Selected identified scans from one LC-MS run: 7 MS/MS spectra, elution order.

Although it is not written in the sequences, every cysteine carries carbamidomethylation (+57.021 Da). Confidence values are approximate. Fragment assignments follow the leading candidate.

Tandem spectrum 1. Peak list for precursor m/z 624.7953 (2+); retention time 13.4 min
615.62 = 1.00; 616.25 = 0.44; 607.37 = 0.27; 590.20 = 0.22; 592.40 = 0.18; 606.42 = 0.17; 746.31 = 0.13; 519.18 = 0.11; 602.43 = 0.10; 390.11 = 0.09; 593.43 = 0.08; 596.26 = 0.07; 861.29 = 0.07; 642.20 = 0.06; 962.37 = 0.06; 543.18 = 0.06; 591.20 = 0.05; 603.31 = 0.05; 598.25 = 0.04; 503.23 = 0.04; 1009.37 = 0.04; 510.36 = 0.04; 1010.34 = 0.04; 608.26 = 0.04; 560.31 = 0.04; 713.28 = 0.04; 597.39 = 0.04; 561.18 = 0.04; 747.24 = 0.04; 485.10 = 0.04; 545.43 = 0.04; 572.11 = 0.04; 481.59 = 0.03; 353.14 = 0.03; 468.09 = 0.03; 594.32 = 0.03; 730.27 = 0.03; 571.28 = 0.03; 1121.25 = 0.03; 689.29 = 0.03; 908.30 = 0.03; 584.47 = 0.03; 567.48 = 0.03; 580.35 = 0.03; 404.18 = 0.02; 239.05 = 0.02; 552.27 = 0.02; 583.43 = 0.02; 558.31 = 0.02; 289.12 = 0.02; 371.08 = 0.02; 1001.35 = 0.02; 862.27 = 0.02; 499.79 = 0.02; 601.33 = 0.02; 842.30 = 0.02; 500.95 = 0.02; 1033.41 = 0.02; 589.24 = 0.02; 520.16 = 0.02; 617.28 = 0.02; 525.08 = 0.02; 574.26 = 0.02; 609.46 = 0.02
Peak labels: 289.12 (y2 +NR), 390.11 (y3 +T), 519.18 (y4 +E), 590.20 (y5 +A), 689.29 (y6 +V), 746.31 (y7 +G), 861.29 (y8 +N(deam)), 962.37 (y9 +T), 1033.41 (y10 +A), 503.23 (b5), 560.31 (b6 +G), 730.27 (b8 +VA), 371.08 (b4-NH3), 485.10 (b5-H2O), 543.18 (b6-NH3), 642.20 (b7-NH3), 713.28 (b8-NH3), 842.30 (b9-NH3), 615.62 (parent-H2O 2+), 520.16 (y4 13C), 591.20 (y5 13C), 747.24 (y7 13C), 862.27 (y8 13C)
Best hit: QSATN(deam)GVAETNR
Reliability: very strong, 99%
Molecular formula: C48H81N17O22 | Order not shown by the fragments: Q1-S2, N11-R12

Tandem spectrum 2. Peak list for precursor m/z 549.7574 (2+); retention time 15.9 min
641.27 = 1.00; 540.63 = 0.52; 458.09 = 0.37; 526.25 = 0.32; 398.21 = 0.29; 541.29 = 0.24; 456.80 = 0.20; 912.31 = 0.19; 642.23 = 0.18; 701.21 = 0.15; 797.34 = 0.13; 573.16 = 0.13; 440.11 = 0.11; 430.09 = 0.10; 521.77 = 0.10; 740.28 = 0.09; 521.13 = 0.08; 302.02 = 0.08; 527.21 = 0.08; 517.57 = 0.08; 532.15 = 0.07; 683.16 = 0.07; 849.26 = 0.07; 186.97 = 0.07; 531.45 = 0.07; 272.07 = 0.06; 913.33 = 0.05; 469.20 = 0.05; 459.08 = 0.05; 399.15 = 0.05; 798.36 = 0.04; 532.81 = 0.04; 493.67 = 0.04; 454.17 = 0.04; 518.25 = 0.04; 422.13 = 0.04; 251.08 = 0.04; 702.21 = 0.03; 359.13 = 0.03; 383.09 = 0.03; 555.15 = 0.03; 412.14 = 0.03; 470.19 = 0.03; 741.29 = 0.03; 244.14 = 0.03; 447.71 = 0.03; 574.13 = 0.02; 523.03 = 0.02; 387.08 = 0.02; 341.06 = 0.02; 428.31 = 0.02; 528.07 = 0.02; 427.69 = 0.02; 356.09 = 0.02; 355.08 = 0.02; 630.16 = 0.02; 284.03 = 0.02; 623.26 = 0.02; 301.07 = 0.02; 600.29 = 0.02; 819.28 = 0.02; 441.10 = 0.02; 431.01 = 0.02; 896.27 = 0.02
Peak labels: 244.14 (y2 +PK), 398.21 (y4 +PG), 469.20 (y5 +A), 526.25 (y6 +G), 641.27 (y7 +D), 740.28 (y8 +V), 797.34 (y9 +G), 912.31 (y10 +N(deam)), 456.80 (y10 2+), 521.13 (y11 2+ +E), 186.97 (b2 +GE), 302.02 (b3 +N(deam)), 359.13 (b4 +G), 458.09 (b5 +V), 573.16 (b6 +D), 630.16 (b7 +G), 701.21 (b8 +A), 623.26 (y7-H2O), 341.06 (b4-H2O), 440.11 (b5-H2O), 555.15 (b6-H2O), 683.16 (b8-H2O), 430.09 (a5), 540.63 (parent-H2O 2+), 459.08 (b5 13C), 527.21 (y6 13C), 574.13 (b6 13C), 642.23 (y7 13C), 702.21 (b8 13C), 741.29 (y8 13C), 913.33 (y10 13C)
Best hit: GEN(deam)GVDGAPGPK
Reliability: very strong, 99%
Molecular formula: C45H71N13O19 | Order not shown by the fragments: P9-G10, P11-K12

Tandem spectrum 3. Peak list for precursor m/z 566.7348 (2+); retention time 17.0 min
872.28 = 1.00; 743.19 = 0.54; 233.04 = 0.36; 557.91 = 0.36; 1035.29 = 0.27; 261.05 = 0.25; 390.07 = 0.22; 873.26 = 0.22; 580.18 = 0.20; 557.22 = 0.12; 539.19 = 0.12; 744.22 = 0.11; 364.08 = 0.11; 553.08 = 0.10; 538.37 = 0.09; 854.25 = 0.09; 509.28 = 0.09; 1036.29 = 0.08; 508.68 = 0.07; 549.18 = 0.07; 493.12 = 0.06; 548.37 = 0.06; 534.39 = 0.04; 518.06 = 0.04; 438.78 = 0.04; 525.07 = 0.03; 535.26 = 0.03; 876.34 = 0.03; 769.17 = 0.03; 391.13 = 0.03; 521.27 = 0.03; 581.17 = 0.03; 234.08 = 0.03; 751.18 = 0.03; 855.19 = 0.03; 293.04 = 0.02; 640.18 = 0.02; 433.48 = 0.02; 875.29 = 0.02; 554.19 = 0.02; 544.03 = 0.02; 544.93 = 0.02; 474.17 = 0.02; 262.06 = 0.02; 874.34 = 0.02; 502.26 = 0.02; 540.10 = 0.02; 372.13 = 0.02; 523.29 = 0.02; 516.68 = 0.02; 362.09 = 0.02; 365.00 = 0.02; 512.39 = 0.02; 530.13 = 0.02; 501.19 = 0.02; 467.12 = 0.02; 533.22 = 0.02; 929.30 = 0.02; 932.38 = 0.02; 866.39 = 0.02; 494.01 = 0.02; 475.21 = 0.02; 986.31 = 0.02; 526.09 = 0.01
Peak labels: 364.08 (y3 +CGK), 493.12 (y4 +E), 580.18 (y5 +S), 743.19 (y6 +Y), 872.28 (y7 +E), 1035.29 (y8 +Y), 518.06 (y8 2+), 261.05 (b2 +PY), 390.07 (b3 +E), 553.08 (b4 +Y), 640.18 (b5 +S), 769.17 (b6 +E), 986.31 (b8 +CG), 854.25 (y7-H2O), 509.28 (y8-H2O 2+), 751.18 (b6-H2O), 233.04 (a2), 557.91 (parent-H2O 2+), 365.00 (y3 13C), 391.13 (b3 13C), 494.01 (y4 13C), 554.19 (b4 13C), 581.17 (y5 13C), 744.22 (y6 13C), 873.26 (y7 13C), 1036.29 (y8 13C)
Best hit: PYEYSECGK
Reliability: very strong, 99%
Molecular formula: C49H69N11O18S | Order not shown by the fragments: C7-G8

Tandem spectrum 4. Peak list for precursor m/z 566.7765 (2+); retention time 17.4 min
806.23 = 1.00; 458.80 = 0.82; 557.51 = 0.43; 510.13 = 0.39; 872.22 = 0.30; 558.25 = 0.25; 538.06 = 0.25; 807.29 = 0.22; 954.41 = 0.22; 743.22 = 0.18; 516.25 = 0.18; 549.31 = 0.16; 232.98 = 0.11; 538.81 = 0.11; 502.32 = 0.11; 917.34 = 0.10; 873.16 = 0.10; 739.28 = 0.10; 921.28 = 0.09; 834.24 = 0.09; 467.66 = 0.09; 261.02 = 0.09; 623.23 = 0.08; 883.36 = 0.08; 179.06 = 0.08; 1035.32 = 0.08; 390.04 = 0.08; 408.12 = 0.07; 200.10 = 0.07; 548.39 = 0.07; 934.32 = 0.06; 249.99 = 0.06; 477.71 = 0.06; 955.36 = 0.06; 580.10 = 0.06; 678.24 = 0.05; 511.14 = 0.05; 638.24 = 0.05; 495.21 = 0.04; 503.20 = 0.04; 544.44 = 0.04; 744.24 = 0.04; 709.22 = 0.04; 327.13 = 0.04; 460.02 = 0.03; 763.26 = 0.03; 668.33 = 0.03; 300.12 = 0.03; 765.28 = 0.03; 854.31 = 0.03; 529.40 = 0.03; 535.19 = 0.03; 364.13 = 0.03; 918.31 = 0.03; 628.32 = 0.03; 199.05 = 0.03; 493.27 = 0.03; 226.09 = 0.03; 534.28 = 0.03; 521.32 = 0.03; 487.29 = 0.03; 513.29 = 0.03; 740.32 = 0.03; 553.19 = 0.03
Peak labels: 179.06 (y1 +C), 249.99 (y2 +A), 510.13 (y4 +PY), 638.24 (y5 +K), 709.22 (y6 +A), 806.23 (y7 +P), 934.32 (y8 +Q), 467.66 (y8 2+), 516.25 (y9 2+ +P), 199.05 (b2 +TP), 327.13 (b3 +Q), 495.21 (b5 +PA), 623.23 (b6 +K), 883.36 (b8 +PY), 954.41 (b9 +A), 232.98 (y2-NH3), 917.34 (y8-NH3), 557.51 (parent-H2O 2+), 511.14 (y4 13C), 807.29 (y7 13C), 918.31 (y8-NH3 13C), 955.36 (b9 13C)
Best hit: TPQPAKPYAC
Reliability: very strong, 99%
Molecular formula: C50H77N13O15S | Order not shown by the fragments: P7-Y8

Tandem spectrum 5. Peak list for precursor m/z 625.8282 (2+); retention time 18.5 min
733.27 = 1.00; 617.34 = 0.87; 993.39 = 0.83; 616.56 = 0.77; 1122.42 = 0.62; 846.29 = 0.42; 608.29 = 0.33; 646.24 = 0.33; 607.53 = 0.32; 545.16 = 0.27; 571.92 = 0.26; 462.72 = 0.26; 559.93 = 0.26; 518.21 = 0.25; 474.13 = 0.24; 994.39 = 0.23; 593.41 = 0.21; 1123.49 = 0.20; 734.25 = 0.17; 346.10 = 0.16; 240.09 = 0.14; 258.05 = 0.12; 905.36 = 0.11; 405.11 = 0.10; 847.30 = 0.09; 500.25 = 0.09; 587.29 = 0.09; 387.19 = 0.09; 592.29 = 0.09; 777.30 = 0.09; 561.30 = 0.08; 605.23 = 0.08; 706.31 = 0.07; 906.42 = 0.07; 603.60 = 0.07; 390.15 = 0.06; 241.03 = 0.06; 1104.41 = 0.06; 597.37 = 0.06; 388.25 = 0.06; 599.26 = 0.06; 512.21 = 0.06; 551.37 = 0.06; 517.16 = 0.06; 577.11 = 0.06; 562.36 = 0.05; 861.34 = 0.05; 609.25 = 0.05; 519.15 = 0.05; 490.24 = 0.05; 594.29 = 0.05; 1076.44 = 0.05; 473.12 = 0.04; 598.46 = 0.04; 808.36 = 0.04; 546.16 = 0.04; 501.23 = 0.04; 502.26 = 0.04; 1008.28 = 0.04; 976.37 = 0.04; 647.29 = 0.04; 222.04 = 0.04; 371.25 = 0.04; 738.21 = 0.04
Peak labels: 346.10 (y3 +GNR), 474.13 (y4 +Q), 545.16 (y5 +A), 646.24 (y6 +T), 733.27 (y7 +S), 846.29 (y8 +L), 993.39 (y9 +F), 1122.42 (y10 +E), 258.05 (b2 +KE), 405.11 (b3 +F), 518.21 (b4 +L), 605.23 (b5 +S), 706.31 (b6 +T), 777.30 (b7 +A), 905.36 (b8 +Q), 1076.44 (b10 +GN), 976.37 (y9-NH3), 1104.41 (y10-H2O), 240.09 (b2-H2O), 387.19 (b3-H2O), 500.25 (b4-H2O), 587.29 (b5-H2O), 490.24 (a4), 616.56 (parent-H2O 2+), 519.15 (b4 13C), 546.16 (y5 13C), 647.29 (y6 13C), 734.25 (y7 13C), 847.30 (y8 13C), 906.42 (b8 13C), 994.39 (y9 13C), 1123.49 (y10 13C)
Best hit: KEFLSTAQGNR
Reliability: very strong, 99%
Molecular formula: C53H87N17O18 | Order not shown by the fragments: G9-N10

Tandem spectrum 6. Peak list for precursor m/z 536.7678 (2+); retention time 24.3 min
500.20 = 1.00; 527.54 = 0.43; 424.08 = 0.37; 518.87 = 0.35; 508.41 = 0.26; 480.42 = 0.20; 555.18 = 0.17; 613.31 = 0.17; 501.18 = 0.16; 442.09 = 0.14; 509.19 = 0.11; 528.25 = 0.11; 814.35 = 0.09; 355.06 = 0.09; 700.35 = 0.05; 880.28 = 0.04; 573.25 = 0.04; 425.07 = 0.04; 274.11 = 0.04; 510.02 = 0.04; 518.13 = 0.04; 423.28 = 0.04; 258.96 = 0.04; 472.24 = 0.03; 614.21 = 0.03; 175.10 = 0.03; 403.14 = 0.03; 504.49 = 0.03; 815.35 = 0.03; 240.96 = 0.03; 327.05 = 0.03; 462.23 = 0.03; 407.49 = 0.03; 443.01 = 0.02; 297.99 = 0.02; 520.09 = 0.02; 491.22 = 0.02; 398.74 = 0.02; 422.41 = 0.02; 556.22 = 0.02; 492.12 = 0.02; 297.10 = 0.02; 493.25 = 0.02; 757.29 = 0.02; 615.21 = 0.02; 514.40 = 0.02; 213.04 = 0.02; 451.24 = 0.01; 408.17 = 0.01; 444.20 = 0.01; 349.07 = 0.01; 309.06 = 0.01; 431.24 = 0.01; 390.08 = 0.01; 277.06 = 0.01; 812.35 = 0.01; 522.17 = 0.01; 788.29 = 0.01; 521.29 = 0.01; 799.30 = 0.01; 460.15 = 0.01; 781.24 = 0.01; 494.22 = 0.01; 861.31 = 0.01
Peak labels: 175.10 (y1 +R), 274.11 (y2 +V), 403.14 (y3 +E), 500.20 (y4 +P), 613.31 (y5 +L), 700.35 (y6 +S), 814.35 (y8 +GG), 472.24 (y9 2+ +E), 258.96 (b2 +EE), 573.25 (b6), 240.96 (b2-H2O), 297.99 (b3-H2O), 355.06 (b4-H2O), 442.09 (b5-H2O), 555.18 (b6-H2O), 880.28 (b9-H2O), 527.54 (parent-H2O 2+), 443.01 (b5-H2O 13C), 501.18 (y4 13C), 556.22 (b6-H2O 13C), 614.21 (y5 13C), 815.35 (y8 13C)
Best hit: EEGGSLPEVR
Reliability: very strong, 99%
Molecular formula: C44H73N13O18 | Order not shown by the fragments: none

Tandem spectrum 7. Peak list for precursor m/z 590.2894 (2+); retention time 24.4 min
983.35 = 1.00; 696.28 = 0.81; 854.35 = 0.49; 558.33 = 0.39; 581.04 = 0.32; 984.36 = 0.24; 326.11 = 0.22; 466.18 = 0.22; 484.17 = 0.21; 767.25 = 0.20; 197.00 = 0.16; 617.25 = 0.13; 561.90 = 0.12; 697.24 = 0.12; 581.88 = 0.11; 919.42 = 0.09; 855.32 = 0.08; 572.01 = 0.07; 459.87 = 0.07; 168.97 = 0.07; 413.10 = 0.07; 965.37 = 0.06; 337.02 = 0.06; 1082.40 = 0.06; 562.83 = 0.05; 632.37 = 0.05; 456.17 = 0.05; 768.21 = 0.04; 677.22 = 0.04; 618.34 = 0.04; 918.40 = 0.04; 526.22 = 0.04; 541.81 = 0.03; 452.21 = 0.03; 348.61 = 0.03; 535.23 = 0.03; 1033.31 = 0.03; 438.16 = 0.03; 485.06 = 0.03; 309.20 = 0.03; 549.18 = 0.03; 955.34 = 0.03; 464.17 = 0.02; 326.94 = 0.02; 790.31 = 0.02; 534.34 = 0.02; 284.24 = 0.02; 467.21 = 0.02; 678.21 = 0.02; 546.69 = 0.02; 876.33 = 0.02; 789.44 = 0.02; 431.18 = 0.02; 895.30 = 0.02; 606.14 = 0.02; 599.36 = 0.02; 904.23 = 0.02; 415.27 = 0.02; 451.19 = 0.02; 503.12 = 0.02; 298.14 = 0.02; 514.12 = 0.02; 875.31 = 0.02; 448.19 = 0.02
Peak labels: 452.21 (y4), 696.28 (y6 +PM(ox)), 348.61 (y6 2+), 767.25 (y7 +A), 854.35 (y8 +S), 983.35 (y9 +E), 1082.40 (y10 +V), 541.81 (y10 2+), 197.00 (b2 +PV), 326.11 (b3 +E), 413.10 (b4 +S), 484.17 (b5 +A), 875.31 (b8 +PM(ox)F), 1033.31 (b10 +SA), 965.37 (y9-H2O), 466.18 (b5-H2O), 168.97 (a2), 456.17 (a5), 581.04 (parent-H2O 2+), 467.21 (b5-H2O 13C), 485.06 (b5 13C), 697.24 (y6 13C), 768.21 (y7 13C), 855.32 (y8 13C), 984.36 (y9 13C)
Best hit: PVESAPM(ox)FSAK
Reliability: very strong, 99%
Molecular formula: C52H82N12O17S | Order not shown by the fragments: P6-M7, S9-A10

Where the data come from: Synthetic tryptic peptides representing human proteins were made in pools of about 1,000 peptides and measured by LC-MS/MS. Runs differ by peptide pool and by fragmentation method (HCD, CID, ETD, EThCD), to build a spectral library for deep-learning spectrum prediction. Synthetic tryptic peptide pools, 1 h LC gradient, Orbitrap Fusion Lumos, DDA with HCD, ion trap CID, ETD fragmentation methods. Sample details: run type: standard; material: synthetic tryptic peptide pool. Fragmented using CID. Low-resolution MS/MS; allow 0.5 m/z on fragment masses. The peptides are synthetic standards.